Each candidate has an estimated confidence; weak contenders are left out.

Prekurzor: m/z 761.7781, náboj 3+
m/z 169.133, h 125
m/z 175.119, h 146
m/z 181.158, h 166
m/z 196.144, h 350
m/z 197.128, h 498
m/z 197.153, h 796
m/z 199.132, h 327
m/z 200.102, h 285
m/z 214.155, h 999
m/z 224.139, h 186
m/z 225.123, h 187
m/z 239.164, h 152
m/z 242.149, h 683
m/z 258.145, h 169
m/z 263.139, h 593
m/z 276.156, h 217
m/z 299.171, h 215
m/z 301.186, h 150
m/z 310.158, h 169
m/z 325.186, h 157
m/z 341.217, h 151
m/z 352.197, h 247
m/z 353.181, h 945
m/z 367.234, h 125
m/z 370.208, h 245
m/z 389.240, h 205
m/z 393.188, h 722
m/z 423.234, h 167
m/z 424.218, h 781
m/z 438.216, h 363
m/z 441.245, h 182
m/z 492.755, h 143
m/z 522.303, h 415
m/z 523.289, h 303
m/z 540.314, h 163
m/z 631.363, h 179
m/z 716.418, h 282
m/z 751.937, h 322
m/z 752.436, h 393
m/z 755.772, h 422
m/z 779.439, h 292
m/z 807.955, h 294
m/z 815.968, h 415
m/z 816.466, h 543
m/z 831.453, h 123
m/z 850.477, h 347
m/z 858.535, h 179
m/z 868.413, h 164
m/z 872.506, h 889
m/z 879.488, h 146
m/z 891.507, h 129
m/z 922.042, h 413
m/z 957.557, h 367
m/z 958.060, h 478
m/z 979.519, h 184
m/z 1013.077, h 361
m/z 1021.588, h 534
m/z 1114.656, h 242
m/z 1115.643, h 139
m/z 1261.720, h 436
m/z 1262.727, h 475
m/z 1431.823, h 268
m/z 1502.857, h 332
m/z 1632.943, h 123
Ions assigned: 276.16 y2, 389.24 y3, 858.54 y7, 1114.66 y9, 1261.72 y10, 631.36 y10²⁺, 1431.82 y12, 716.42 y12²⁺, 1502.86 y13, 751.94 y13²⁺, 815.97 y14²⁺, 872.51 y15²⁺, 922.04 y16²⁺, 957.56 y17²⁺, 1021.59 y18²⁺, 242.15 b2, 370.21 b3, 441.25 b4, 540.31 b5, 258.15 y2-H2O, 1013.08 y18-NH3²⁺, 224.14 b2-H2O, 225.12 b2-NH3, 352.20 b3-H2O, 353.18 b3-NH3, 423.23 b4-H2O, 424.22 b4-NH3, 522.30 b5-H2O, 523.29 b5-NH3, 891.51 b9-H2O, 214.16 a2, 755.77 prec-H2O³⁺, 200.10 QA internal, 299.17 QAV internal, 341.22 VIQ internal, 752.44 y13²⁺ isotope, 816.47 y14²⁺ isotope, 958.06 y17²⁺ isotope, 1262.73 y10 isotope
Plausible peptides: {"QIQAVIQAGIFQQLRTVLEK": "99%"}
Modified residues: none
Chemical formula: C103H175N29O29
Calculated mass: 2282.3111 Da
Mass error: +0.6 ppm
Bond coverage: 12 of 19
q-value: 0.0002
Neutral mass: 2282.312 Da
Order not shown by the fragments: Q1-I2, G9-I10, L14-V17, E19-K20

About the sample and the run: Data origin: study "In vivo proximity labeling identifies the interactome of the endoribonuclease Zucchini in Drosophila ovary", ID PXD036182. organism=Drosophila melanogaster. The sample: material: ovary; extract: streptavidin-enriched biotinylated peptides. Protease used: trypsin. For these measurements the instrument was Orbitrap Eclipse and fragmentation was done by HCD.